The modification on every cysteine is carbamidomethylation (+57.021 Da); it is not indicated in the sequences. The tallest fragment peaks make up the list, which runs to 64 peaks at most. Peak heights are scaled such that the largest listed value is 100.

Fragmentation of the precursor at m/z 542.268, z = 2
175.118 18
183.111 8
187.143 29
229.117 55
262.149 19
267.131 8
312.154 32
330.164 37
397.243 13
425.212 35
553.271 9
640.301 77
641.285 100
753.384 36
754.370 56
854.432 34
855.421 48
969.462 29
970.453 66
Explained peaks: 175.118 = y1 +R; 262.149 = y2 +S; 425.212 = y3 +Y; 641.285 = y5 +SQ[Deamidated]; 754.370 = y6 +L; 855.421 = y7 +T; 229.117 = b2 +LN[Deamidated]; 330.164 = b3 +T; 312.154 = b3-H2O
Potential peptides: {"LN[Deamidated]TLSQ[Deamidated]YSR": "likely", "LN[Deamidated]TLSQYSR as its M+1 isotope": "unlikely"}
From protein: Ameloblastin (AMBN, Q9NP70) | Location: 56-64 | Species: Homo sapiens | Measured neutral mass: 1082.521 Da

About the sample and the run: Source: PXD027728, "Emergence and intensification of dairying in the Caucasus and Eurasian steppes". Source organism: Homo sapiens. Sample details: material: dental calculus. The digestion used trypsin. Measurements were performed with Q Exactive as the instrument.